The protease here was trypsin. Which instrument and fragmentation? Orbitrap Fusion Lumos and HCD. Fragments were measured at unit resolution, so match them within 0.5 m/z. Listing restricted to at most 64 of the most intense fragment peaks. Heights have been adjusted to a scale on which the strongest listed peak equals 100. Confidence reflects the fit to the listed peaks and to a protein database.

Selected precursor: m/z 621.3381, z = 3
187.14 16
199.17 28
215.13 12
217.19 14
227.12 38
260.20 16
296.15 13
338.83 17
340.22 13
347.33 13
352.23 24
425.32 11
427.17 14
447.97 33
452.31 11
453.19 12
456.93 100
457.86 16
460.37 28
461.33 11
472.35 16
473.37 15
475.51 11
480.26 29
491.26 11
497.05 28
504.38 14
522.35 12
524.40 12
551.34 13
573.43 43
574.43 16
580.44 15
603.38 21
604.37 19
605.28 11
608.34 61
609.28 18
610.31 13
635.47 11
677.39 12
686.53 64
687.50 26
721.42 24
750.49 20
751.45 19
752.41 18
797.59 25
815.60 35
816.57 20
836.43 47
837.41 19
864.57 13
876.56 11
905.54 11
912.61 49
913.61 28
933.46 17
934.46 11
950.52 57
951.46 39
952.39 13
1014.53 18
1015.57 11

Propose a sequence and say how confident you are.
* DVHQQLDNPEIISLLK - 0.99

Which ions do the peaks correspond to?
260.20 = y2; 460.37 = y4; 573.43 = y5; 686.53 = y6; 815.60 = y7; 912.61 = y8; 456.93 = y8(2+); 215.13 = b2; 352.23 = b3; 480.26 = b4; 608.34 = b5; 721.42 = b6; 836.43 = b7; 950.52 = b8; 524.40 = b9(2+); 797.59 = y7-18; 447.97 = y8-18(2+); 187.14 = a2; 452.31 = a4; 461.33 = y4 M+1; 574.43 = y5 M+1; 609.28 = b5 M+1; 687.50 = y6 M+1; 816.57 = y7 M+1; 837.41 = b7 M+1; 913.61 = y8 M+1; 951.46 = b8 M+1

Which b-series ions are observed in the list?
b2, b3, b4, b5, b6, b7, b8 and b9.

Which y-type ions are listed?
y2, y4, y5, y6, y7 and y8.